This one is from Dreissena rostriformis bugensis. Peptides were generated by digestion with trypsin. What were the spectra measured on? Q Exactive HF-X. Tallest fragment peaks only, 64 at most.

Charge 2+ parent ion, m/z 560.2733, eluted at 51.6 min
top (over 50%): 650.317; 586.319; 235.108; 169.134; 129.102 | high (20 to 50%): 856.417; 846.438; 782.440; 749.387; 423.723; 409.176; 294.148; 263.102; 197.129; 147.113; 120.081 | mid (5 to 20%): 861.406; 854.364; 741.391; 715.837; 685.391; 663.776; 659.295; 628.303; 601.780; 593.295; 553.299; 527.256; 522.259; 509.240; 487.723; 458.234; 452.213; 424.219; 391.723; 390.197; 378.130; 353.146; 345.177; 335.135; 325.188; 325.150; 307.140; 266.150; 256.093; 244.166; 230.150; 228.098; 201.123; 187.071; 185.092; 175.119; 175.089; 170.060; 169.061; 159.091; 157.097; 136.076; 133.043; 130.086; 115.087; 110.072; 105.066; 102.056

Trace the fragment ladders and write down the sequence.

Precursor at m/z 560.2733 and 2+, hence neutral mass 1118.532 Da.

y series, C-terminal end first, starting from the mass of water plus a proton (19.018):
y1 147.113: +128.095 = K
y2 294.148: +147.035 = M(+15.99)
y3 409.176: +115.028 = D
y4 522.259: +113.083 = L/I
y5 593.295: +71.036 = A
y6 650.317: +57.022 = G
y7 749.387: +99.070 = V
y8 846.438: +97.051 = P
Step from the last y ion to MH+: 273.10 = a gap that could be C(+57.02) + L/I, or S + W

Result: <gap 273.10>PVGALDM[Oxidation]K, incomplete where a mass is shown. Leu and Ile weigh the same, so both are written L.

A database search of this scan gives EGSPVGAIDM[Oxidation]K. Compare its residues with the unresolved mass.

273.10 Da is EGS, whose residues add up to 273.096.
Calculated mass 1118.528 Da; observed 1118.532 Da.

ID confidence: 0.99
Peak assignments: y6 = 650.317; y6-CH4SO = 586.319; y1-H2O = 129.102; y2 = 294.148; y8 2+ = 423.723; y7 = 749.387; y8-CH4SO = 782.440; y8 = 846.438; y1 = 147.113; y3 = 409.176; b4-H2O = 353.146; b2 = 187.071; y2-CH4SO = 230.150; internal PVGAID = 553.299; y4 = 522.259; y7-CH4SO = 685.391; y1-NH3 = 130.086; b2-H2O = 169.061; a1 = 102.056; b3-H2O = 256.093; y8-CH4SO 2+ = 391.723; y3-CH4SO = 345.177; y5 = 593.295; b6-H2O = 509.240; y9-H2O 2+ = 458.234; b5-H2O = 452.213; internal PVGA = 325.188